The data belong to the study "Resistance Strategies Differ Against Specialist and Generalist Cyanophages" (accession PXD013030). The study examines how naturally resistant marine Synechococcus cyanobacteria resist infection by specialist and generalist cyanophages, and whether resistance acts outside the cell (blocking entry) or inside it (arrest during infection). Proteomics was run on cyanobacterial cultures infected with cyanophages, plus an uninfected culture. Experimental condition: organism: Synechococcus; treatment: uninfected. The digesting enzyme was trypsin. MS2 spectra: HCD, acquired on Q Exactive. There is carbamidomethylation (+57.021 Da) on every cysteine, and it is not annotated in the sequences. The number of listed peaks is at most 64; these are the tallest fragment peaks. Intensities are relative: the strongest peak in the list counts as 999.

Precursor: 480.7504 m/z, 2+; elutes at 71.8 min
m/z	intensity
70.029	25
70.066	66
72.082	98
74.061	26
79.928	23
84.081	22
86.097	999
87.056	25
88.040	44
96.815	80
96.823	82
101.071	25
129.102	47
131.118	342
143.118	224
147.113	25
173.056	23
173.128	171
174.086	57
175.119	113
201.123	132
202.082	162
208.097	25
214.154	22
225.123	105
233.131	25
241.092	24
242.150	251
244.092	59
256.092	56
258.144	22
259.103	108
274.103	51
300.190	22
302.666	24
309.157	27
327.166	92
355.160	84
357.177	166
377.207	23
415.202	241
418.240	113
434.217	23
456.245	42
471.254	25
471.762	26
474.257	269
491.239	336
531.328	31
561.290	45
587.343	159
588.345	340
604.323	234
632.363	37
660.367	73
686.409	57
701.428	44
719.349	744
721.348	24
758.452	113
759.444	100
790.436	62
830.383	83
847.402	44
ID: LQDIGCVR
Assignment confidence: 99%
Modifications: only the fixed ones | Chemical formula: C39H69N13O13S | Explained intensity: 50% | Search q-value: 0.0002 | Residues whose order the peaks leave open: C6-V7
Labelled peaks: 86.097 -> imm. L/I | 719.349 -> y6+ | 491.239 -> y4+ | 242.150 -> b2+ | 415.202 -> y7-H2O++ | 604.323 -> y5+ | 357.177 -> b3+ | 175.119 -> y1+ | 225.123 -> b2-NH3+ | 72.082 -> imm. V | 830.383 -> y7-NH3+ | 244.092 -> int. QD | 88.040 -> imm. D | 847.402 -> y7+ | 101.071 -> imm. Q | 302.666 -> y5++ | 434.217 -> y3+ | 214.154 -> a2+